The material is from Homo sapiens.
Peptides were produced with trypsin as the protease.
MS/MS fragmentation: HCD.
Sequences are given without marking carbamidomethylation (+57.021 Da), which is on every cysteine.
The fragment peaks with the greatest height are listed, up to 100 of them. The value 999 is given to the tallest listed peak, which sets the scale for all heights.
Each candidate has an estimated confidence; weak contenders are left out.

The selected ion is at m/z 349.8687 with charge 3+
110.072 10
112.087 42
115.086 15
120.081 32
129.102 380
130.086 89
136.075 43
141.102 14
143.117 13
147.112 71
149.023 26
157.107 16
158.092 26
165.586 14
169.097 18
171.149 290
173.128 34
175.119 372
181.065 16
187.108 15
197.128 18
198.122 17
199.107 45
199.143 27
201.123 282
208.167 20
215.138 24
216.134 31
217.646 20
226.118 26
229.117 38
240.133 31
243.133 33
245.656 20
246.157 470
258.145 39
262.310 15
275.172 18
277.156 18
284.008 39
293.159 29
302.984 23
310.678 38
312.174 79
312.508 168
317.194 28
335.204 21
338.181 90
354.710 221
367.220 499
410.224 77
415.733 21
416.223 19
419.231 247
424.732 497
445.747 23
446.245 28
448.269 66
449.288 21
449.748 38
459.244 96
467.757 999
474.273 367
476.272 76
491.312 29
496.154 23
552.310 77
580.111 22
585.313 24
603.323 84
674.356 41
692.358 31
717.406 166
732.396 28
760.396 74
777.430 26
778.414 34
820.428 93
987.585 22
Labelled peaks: 175.12 -> y1 +R | 338.18 -> y2 +Y | 552.31 -> y4 +TL | 354.71 -> y5++ +R | 419.23 -> y6++ +E | 467.76 -> y7++ +P | 312.17 -> y7+++ | 157.11 -> y1-H2O | 158.09 -> y1-NH3 | 820.43 -> y6-NH3 | 410.22 -> y6-H2O++ | 459.24 -> y7-NH3++ | 240.13 -> b4-NH3++ | 760.40 -> int(PERTLY) | 112.09 -> imm R-NH3 | 136.08 -> imm Y
Peptide call: IPERTLYR (0.99)
Molecular formula: C47H78N14O13
Calculated monoisotopic mass: 1046.5873 Da
Explained intensity: 35%
Protein match: Ras association domain-containing protein 8 (RASSF8, Q8NHQ8)
Position in protein: 96-103
Order taken from the database: T5-L6